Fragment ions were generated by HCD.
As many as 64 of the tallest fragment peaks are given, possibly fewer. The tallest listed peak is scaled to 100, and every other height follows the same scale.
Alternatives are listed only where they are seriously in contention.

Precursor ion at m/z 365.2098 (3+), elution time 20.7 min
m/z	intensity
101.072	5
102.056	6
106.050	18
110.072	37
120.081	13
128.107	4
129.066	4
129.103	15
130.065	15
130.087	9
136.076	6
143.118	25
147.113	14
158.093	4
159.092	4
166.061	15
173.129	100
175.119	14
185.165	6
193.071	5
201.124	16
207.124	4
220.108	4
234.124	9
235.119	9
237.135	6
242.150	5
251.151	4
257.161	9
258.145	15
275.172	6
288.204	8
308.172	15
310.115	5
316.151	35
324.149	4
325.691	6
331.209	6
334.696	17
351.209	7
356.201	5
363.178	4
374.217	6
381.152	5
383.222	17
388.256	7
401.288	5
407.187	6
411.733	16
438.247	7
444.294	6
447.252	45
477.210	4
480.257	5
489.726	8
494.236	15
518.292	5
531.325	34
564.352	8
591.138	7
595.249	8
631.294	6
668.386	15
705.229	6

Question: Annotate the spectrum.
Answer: int. AG-CO = 101.072; imm H = 110.072; int. AG = 129.066; y1-NH3 = 158.093; a2 = 173.129; y1 = 175.119; b2 = 201.124; int. PH-CO = 207.124; int. PH = 235.119; int. LAG = 242.150; y5-H2O(2+) = 257.161; y6-H2O(2+) = 325.691; y3 = 331.209; y6(2+) = 334.696; int. AGPH = 363.178; y7-H2O(2+) = 374.217; y7(2+) = 383.222; y8(2+) = 411.733; y9-H2O(2+) = 438.247; y4 = 444.294; y9(2+) = 447.252; y5 = 531.325; y6 = 668.386

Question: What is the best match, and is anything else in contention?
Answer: SLAGPHSIVGR
Conf.: 0.99